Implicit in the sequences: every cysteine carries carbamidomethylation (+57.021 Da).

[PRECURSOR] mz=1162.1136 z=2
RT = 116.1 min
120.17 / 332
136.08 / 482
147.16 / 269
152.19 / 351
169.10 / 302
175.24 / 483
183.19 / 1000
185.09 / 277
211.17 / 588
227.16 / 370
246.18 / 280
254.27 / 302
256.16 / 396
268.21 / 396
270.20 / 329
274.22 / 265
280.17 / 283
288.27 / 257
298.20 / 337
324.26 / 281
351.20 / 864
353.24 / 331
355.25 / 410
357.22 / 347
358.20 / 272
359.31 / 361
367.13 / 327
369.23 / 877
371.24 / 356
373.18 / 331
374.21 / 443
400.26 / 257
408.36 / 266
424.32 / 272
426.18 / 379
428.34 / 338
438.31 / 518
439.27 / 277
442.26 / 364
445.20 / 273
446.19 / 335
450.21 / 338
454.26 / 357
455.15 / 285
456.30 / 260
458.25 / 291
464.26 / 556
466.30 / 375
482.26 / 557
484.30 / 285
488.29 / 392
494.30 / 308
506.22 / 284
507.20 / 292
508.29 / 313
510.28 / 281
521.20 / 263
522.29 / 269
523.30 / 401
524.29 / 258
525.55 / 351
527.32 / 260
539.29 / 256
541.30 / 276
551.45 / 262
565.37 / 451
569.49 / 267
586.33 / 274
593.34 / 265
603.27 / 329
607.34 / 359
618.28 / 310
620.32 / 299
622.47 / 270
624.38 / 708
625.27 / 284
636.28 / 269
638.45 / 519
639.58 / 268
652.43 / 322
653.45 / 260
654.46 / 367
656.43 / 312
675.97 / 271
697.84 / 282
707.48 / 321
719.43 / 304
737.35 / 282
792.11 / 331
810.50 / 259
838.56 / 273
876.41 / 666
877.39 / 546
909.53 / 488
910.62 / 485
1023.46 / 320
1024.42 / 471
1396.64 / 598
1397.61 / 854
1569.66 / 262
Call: VSSPIGTITAPLYFSWDELVK
How sure: 0.99
Chemical formula: C110H167N23O32 | Precursor error: -0.9 ppm | Explained intensity: 25% | Backbone bonds with an ion: 12 of 20 | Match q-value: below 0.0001 | From protein: Putative virion structural protein 2 (SPN3US_0048, G5DEE1) | Species: Salmonella phage | Measured neutral mass: 2322.213 Da
Identified fragments: b7-H2O at 624.38; y7 at 876.41; y11 at 1396.64; Y immonium at 136.08; b11 at 1024.42; b6-H2O at 523.30; b3-H2O at 256.16; y4 at 488.29; b5-H2O at 466.30; y3 at 359.31; b4 at 371.24; F immonium at 120.17; b4-H2O at 353.24; y5 at 603.27; y8 at 1023.46; b2-H2O at 169.10; b5 at 484.30; b7-H2O+i at 625.27; b8-H2O at 737.35; y2 or a3 at 246.18; b6 at 541.30; y5-NH3 at 586.33; b9-H2O at 838.56; y1 at 147.16; b3 at 274.22

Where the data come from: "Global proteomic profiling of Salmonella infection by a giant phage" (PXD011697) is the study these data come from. Source organism: Salmonella phage SPN3US. Experimental condition: material: cells; medium: M9CA medium with glucose. Proteins were proteolysed with trypsin. Instrument for these spectra: Orbitrap Fusion Lumos. Fragment masses are of low resolution, good to about 0.5 m/z.